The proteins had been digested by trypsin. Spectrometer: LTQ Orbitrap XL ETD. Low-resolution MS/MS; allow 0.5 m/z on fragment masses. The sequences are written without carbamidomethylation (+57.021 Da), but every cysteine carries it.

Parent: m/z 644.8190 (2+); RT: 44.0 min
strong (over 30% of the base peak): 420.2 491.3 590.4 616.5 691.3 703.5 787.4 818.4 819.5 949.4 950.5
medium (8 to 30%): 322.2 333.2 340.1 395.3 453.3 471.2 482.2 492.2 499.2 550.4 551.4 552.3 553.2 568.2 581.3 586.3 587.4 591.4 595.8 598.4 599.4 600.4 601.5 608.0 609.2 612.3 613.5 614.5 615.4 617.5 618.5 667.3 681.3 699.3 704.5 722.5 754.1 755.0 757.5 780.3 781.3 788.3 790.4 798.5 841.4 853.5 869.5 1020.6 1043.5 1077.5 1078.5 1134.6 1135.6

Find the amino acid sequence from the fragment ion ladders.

The precursor at m/z 644.8190, charge 2+, has a neutral mass of 1287.623 Da.

From the C-terminus, the y series, with water plus one proton (19.018) as its origin:
y? 333.2: +314.2 = a gap that may be K/Q + W (this step gives no order)
y? 420.2: +87.0 = S
y? 491.3: +71.1 = A
y? 590.4: +99.1 = V
y? 703.5: +113.1 = L/I
y? 818.4: +114.9 = D
y? 949.4: +131.0 = M
y? 1020.6: +71.2 = A
y? 1077.5: +56.9 = G
y? 1134.6: +57.1 = G
Last y ion to whole peptide (MH+): 154.0 = a gap that may be G + P (this step gives no order)

b series from the N-terminal end, starting value H+ (1.007):
b? 340.1: +339.1 = a gap that this step does not resolve
b? 471.2: +131.1 = M
b? 586.3: +115.1 = D
b? 699.3: +113.0 = L/I
b? 798.5: +99.2 = V
b? 869.5: +71.0 = A

These steps get as far as <154.0>GGAMDLVAS<314.2>, leaving the gaps open. L is written for L/I.

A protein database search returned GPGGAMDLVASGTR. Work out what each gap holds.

The gap of 154.0 is GP, calculated 154.074.
The gap of 314.2 is GTR, calculated 314.170.
Its calculated mass is 1287.624 Da, and the precursor gives 1287.623.

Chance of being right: 99%
Interpreted peaks:
322.2	b5-H2O
333.2	y3
340.1	b5
420.2	y4
453.3	b6-H2O
471.2	b6
491.3	y5
492.2	y5 isotope
568.2	b7-H2O
586.3	b7
590.4	y6
591.4	y6 isotope
616.5	y13++
681.3	b8-H2O
699.3	b8
703.5	y7
704.5	y7 isotope
798.5	b9
818.4	y8
819.5	y8 isotope
869.5	b10
949.4	y9
950.5	y9 isotope
1020.6	y10
1077.5	y11
1078.5	y11 isotope
1134.6	y12
1135.6	y12 isotope